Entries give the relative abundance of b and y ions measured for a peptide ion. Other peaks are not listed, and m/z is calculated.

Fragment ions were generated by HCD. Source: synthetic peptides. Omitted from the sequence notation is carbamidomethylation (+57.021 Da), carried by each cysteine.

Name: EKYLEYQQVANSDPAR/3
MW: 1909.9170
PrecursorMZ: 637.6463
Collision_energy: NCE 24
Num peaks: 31
175.1190 3 y1
258.1448 3 b2
330.1590 3 y6^2
343.2088 35 y3
365.6776 5 y7^2
415.2118 3 y8^2
421.2082 3 b3
458.2358 11 y4
477.7320 6 b7^2
479.2411 5 y9^2
534.2922 12 b4
541.7613 26 b8^2
543.2703 3 y10^2
545.2678 23 y5
591.2955 14 b9^2
624.8020 6 y11^2
626.8140 6 b10^2
659.3107 67 y6
663.3348 11 b5
683.8355 2 b11^2
689.3233 2 y12^2
727.3515 2 b12^2
730.3478 100 y7
826.3981 9 b6
827.3970 3 y14^2
829.4163 26 y8
954.4567 11 b7
957.4749 11 y9
1082.5153 18 b8
1181.5837 6 b9
1252.6208 2 b10

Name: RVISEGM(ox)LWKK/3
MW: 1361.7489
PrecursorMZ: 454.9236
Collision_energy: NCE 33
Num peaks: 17
147.1128 53 y1
256.1768 37 b2
275.2078 59 y2
287.6892 5 y4^2
321.6821 7 b6^2
361.2069 5 y5^2
369.2609 68 b3
389.7177 11 y6^2
456.2929 64 b4
461.2871 44 y3
574.3712 37 y4
585.3355 44 b5
642.3569 100 b6
721.4066 6 y5
778.4280 16 y6
789.3923 20 b7
902.4764 11 b8

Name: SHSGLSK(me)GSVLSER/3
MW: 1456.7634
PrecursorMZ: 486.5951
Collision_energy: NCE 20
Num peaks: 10
175.1190 2 y1
225.0982 31 b2
312.1302 3 b3
477.7538 3 b10^2
488.7747 3 y9^2
504.2776 1 y4
573.8275 20 y11^2
617.3435 100 y12^2
642.3331 1 b13^2
747.3995 1 y7

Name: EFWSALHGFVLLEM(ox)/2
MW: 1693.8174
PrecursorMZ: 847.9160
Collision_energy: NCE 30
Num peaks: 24
166.0532 100 y1
277.1183 7 b2
295.0958 52 y2
408.1799 27 y3
463.1976 3 b3
521.2640 14 y4
538.2534 3 b9^2
550.2296 2 b4
587.7877 2 b10^2
620.3324 1 y5
621.2667 4 b5
644.3297 2 b11^2
734.3508 6 b6
871.4097 17 b7
928.4312 16 b8
961.4811 2 y8
1074.5652 2 y9
1075.4996 32 b9
1174.5680 51 b10
1232.6344 4 y11
1287.6521 48 b11
1400.7361 25 b12
1418.7137 2 y12
1529.7787 11 b13

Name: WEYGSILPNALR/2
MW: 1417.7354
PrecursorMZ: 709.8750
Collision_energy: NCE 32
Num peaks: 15
175.1190 9 y1
288.2030 2 y2
316.1292 45 b2
342.2136 2 y6^2
359.2401 2 y3
473.2831 1 y4
479.1925 4 b3
570.3358 70 y5
683.4199 45 y6
736.3301 1 b6
796.5040 23 y7
883.5359 23 y8
940.5574 62 y9
1103.6207 100 y10
1232.6633 21 y11

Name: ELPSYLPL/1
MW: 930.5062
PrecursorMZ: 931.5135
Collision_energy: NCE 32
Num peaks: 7
229.1547 84 y2
243.1339 31 b2
342.2387 23 y3
427.2187 9 b4
590.2820 100 b5
689.3868 20 y6
703.3661 51 b6

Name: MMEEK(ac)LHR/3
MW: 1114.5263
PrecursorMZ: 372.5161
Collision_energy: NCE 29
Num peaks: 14
156.5926 4 y2^2
175.1190 79 y1
213.1346 2 y3^2
263.0883 5 b2
298.1874 16 y4^2
312.1779 100 y2
362.7086 10 y5^2
392.1308 1 b3
425.2619 78 y3
427.2299 14 y6^2
492.7502 29 y7^2
595.3674 60 y4
724.4100 83 y5
853.4526 60 y6

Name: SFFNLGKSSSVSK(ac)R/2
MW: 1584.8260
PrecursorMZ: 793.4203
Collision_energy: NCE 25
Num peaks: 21
175.1190 4 y1
235.1077 8 b2
382.1761 3 b3
432.2565 4 y3
496.2191 7 b4
545.8144 2 y10^2
602.8359 8 y11^2
609.3031 7 b5
618.3569 3 y5
666.3246 1 b6
676.3701 17 y12^2
705.3890 7 y6
749.9042 2 y13^2
792.4210 24 y7
794.4196 100 b7
881.4516 3 b8
920.5160 6 y8
977.5374 27 y9
1090.6215 4 y10
1204.6644 4 y11
1351.7328 1 y12